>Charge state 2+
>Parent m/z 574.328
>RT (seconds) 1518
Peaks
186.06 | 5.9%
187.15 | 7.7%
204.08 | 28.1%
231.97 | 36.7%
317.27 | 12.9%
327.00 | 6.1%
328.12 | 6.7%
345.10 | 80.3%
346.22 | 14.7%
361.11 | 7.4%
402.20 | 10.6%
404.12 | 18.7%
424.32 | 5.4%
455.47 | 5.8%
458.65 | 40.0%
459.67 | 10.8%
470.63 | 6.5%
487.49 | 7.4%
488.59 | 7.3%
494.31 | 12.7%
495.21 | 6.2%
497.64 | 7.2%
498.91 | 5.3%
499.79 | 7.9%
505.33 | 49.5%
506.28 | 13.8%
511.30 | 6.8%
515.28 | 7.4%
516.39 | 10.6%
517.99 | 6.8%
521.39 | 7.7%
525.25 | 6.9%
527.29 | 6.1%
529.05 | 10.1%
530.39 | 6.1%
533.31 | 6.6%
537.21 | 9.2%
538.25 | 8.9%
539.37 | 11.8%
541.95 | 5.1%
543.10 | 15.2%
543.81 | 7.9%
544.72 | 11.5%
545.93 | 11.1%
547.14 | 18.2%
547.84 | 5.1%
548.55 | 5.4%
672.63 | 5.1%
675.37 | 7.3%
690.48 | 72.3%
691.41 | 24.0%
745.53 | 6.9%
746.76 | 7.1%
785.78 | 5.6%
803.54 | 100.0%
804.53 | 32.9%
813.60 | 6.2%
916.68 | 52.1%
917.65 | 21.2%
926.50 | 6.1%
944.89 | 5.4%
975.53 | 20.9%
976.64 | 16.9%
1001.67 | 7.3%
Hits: {"C(+57.02)AIIK(+57.02)TSLGK": "medium, 75%"}
Neutral mass: 1146.641 Da
Explained peaks:
186.06,y2-H2O
187.15,y2-NH3
204.08,y2 or a2
231.97,b2
317.27,y3 or a3
345.10,b3
402.20,y7++
404.12,y4
458.65,y8++ or b4
494.31,y9++
505.33,y5
506.28,y5 13C
690.48,y6
691.41,y6 13C
803.54,y7
804.53,y7 13C
813.60,b7-H2O
916.68,y8
917.65,y8 13C
926.50,b8-H2O
1001.67,b9

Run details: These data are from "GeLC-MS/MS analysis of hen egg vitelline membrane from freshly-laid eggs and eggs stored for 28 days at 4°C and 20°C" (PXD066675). Sample source (organism): Gallus gallus. Peptides were produced with trypsin as the protease. Tandem mass spectra were obtained on LTQ Orbitrap Velos. Fragment m/z values are accurate only to about 0.5.